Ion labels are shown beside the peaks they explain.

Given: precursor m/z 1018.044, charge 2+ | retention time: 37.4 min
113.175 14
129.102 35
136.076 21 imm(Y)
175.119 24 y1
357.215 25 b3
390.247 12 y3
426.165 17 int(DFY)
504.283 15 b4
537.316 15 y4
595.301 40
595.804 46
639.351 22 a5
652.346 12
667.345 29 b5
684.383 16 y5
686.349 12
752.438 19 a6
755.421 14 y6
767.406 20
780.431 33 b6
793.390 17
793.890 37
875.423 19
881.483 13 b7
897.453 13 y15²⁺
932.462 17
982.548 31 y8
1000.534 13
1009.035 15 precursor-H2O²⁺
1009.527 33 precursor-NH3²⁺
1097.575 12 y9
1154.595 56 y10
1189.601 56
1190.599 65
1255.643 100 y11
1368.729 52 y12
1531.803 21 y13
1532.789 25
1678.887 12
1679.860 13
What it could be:
1. KLDFYITGDNLAFFSKR: 0.99
Calculated monoisotopic mass: 2034.0575 Da | Backbone bonds with an ion: 13 of 16 | Protein match: TonB-dependent receptor plug (Celly_0667, F0RBA0) | Position in protein: 1039-1055 | Taxon: Cellulophaga lytica | Neutral mass: 2034.073 Da

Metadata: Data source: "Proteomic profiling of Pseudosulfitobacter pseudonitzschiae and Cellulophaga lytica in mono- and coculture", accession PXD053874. The study's record names Cellulophaga lytica and Pseudosulfitobacter pseudonitzschiae. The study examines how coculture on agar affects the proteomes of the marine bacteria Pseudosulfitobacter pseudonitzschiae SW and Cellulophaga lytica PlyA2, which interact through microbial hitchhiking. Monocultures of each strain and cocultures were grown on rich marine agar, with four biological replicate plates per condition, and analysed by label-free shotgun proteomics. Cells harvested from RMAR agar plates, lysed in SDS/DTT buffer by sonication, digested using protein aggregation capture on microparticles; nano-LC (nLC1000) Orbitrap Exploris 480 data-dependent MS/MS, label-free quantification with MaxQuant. Digestion: trypsin. These are HCD spectra acquired on Orbitrap Exploris 480.